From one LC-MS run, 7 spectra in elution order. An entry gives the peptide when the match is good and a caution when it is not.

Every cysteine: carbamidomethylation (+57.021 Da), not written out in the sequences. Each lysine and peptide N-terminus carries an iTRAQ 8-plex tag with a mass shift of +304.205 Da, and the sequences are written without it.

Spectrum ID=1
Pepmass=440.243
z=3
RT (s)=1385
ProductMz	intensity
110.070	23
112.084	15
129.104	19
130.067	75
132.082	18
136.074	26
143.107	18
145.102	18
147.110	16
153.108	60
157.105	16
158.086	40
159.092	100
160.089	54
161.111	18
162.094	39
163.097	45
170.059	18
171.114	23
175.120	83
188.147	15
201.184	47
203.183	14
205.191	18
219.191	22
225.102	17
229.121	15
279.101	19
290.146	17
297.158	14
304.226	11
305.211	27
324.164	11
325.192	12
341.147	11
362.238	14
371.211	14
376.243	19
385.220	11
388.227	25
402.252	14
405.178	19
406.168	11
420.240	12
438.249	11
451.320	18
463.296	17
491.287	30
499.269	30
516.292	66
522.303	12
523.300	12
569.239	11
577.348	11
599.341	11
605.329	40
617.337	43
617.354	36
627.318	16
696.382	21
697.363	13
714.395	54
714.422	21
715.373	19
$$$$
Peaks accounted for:
  175.12 y1 +R
  388.23 y3 +NV
  516.29 y4 +Q
  617.34 y5 +T
  714.40 y6 +P
  491.29 b1 +W
  605.33 b2 +N
  371.21 y3-NH3
  499.27 y4-NH3
  696.38 y6-H2O
  697.36 y6-NH3
  463.30 a1
  577.35 a2
  159.09 W immonium
  305.21 intact tag
Best match: WNPTQNVR (prob. 99%)

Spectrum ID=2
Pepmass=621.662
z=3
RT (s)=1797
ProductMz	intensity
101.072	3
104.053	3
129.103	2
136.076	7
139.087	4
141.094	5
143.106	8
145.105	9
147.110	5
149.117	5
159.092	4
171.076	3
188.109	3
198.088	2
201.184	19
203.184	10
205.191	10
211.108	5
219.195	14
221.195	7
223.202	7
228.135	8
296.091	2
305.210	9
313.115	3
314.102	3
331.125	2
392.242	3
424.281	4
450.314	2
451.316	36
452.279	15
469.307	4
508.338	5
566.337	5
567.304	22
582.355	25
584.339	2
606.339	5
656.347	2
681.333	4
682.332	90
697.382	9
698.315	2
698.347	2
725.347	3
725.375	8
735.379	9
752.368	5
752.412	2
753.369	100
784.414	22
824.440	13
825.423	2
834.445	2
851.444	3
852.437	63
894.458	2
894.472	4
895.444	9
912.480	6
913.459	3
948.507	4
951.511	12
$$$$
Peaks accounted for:
  451.32 y1 +K
  582.36 y2 +M
  697.38 y3 +D
  784.41 y4 +S
  912.48 y5 +Q
  452.28 b1 +F
  567.30 b2 +D
  682.33 b3 +D
  753.37 b4 +A
  852.44 b5 +V
  951.51 b6 +V
  895.44 y5-NH3
  424.28 a1
  725.38 a4
  824.44 a5
  228.14 int VQ
  313.12 int QSD-H2O
  331.13 int QSD
  104.05 M immonium
  305.21 intact tag
Best match: FDDAVVQSDMK (prob. 99%)

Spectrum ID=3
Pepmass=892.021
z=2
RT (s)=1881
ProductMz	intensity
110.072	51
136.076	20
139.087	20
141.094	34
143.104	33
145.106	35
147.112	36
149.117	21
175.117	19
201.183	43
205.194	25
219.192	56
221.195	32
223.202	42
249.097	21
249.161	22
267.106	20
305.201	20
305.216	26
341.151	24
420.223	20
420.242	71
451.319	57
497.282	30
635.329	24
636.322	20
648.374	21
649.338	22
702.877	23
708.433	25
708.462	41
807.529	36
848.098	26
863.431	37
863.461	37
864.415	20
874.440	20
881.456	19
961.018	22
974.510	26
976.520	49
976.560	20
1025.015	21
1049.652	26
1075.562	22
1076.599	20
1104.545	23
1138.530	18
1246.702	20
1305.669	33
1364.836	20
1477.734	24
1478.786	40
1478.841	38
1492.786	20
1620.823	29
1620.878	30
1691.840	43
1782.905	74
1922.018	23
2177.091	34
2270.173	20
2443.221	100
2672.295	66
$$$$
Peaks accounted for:
  451.32 y1 +K
  708.46 y4 +GLS
  807.53 y5 +V
  1049.65 y7 +EI
  420.24 b1 +D
  635.33 b4 +GSA
  863.43 b6 +VE
  976.52 b7 +I
  305.22 intact tag
Best match: DGSAVEIVGLSK (prob. 99%)

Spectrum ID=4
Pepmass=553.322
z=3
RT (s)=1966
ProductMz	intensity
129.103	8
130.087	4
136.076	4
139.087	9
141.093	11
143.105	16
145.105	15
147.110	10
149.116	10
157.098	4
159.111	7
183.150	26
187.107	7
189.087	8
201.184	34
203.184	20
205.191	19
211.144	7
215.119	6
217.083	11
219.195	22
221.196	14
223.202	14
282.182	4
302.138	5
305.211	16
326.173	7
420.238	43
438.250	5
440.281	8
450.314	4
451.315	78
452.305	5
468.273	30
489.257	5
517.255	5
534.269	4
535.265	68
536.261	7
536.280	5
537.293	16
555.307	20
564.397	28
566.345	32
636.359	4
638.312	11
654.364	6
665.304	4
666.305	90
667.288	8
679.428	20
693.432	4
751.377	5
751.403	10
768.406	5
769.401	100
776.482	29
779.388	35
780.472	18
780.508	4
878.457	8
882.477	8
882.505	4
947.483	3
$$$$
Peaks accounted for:
  451.32 y1 +K
  566.35 y2 +D
  679.43 y3 +L
  776.48 y4 +P
  468.27 b1 +Y
  555.31 b2 +S
  654.36 b3 +V
  769.40 b4 +D
  882.48 b5 +I
  537.29 b2-H2O
  636.36 b3-H2O
  751.40 b4-H2O
  440.28 a1
  136.08 Y immonium
  305.21 intact tag
Best match: YSVDIPLDK (prob. 99%)

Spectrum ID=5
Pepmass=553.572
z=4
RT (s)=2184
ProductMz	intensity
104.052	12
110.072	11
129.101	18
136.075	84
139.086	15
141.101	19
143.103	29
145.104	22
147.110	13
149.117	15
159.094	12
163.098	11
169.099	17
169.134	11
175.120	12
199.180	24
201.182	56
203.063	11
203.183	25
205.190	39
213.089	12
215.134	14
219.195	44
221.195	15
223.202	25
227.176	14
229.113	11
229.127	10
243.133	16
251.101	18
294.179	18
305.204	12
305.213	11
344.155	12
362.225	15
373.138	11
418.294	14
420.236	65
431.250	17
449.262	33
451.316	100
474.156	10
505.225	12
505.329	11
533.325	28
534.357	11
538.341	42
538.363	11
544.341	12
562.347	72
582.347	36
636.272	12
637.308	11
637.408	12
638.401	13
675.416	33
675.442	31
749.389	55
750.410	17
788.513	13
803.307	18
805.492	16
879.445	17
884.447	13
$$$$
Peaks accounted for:
  451.32 y1 +K
  538.34 y2 +S
  637.41 y3 +V
  805.49 y5 +PA
  449.26 b2 +GS
  562.35 b3 +L
  788.51 b5 +LI
  431.25 b2-H2O
  544.34 b3-H2O
  534.36 a3
  305.21 intact tag
Best match: GSLLIDSSTIDPAVSK (prob. 90%)

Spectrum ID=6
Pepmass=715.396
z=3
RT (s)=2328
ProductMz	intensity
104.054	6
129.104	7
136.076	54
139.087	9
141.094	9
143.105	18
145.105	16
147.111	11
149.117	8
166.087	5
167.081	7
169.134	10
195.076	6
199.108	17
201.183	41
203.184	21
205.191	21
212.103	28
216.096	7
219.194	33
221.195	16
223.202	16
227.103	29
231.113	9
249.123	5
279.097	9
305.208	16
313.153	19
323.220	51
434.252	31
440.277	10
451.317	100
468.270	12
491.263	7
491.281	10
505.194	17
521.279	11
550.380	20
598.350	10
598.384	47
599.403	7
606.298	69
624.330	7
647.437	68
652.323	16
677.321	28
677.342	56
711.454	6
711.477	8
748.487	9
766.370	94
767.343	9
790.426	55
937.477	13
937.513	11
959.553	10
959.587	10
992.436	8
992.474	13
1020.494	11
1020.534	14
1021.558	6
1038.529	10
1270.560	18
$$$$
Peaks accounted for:
  451.32 y1 +K
  790.43 y11++
  468.27 b1 +Y
  440.28 a1
  136.08 Y immonium
Best match: YPFESPEAQLLNK (prob. 45%)

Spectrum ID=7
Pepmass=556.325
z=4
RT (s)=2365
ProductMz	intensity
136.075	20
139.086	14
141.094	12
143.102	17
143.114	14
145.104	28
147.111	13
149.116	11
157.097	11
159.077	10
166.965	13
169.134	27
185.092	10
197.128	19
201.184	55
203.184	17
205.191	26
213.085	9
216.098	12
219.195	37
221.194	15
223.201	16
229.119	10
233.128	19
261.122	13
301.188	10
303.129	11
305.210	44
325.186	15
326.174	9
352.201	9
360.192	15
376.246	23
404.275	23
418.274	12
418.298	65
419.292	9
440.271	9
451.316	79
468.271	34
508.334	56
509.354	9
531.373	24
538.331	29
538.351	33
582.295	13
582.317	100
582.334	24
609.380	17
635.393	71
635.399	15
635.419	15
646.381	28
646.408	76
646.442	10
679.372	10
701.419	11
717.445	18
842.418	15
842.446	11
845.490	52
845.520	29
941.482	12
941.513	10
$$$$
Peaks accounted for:
  451.32 y1 +K
  538.35 y2 +S
  635.40 y3 +P
  418.30 b1 +L
  531.37 b2 +L
  646.41 b3 +D
  717.45 b4 +A
  845.49 b5 +Q
  216.10 int TGG
  303.13 int STGG
  305.21 intact tag
Best match: LLDAQLSTGGIVDPSK (prob. 99%)

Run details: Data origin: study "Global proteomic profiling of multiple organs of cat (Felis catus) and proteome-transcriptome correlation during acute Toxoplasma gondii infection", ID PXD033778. The sample is from Felis catus. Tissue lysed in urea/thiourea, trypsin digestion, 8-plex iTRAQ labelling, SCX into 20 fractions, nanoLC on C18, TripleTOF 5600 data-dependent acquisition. Sample conditions: time: 7 days post-infection. Digestion was done with trypsin. The data come from TripleTOF 5600.